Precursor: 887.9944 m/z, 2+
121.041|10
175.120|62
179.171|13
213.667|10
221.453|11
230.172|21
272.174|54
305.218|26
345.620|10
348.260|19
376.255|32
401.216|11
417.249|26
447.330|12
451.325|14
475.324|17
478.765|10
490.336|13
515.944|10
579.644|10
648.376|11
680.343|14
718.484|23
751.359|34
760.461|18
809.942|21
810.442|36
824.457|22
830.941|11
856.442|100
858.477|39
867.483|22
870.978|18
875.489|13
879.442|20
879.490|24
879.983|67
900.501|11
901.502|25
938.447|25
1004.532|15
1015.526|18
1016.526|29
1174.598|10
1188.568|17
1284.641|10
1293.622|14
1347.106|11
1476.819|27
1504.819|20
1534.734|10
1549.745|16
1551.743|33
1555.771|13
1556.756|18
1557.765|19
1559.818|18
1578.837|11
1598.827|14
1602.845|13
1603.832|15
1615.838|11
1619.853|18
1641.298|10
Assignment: [TMTpro]-AVLGDDEITREPR
Confidence: firm, 99%
Chemical formula: C69[13C]7H128N20[15N]2O26; Calculated monoisotopic mass: 1773.9546 Da; Mass error: +11.1 ppm; Explained intensity: 23%; Bond coverage: 8 of 12; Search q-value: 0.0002; Organism: Mus musculus; Neutral mass: 1773.974 Da; Order not shown by the fragments: L3-D5, I8-R10
Interpreted peaks: 175.120 is y1, 272.174 is y2, 305.218 is whole tag, 348.260 is a1, 376.255 is b1, 401.216 is y3, 447.330 is a2, 475.324 is b2, 760.461 is b5, 875.489 is b6, 900.501 is y7, 1004.532 is b7, 1015.526 is y8

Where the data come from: Sample: Mus musculus. Sample conditions: run type: fraction series; material: cerebellum; fraction: 42. Proteolysis was carried out with trypsin. Spectra were acquired by HCD fragmentation; the instrument was Orbitrap Exploris 480.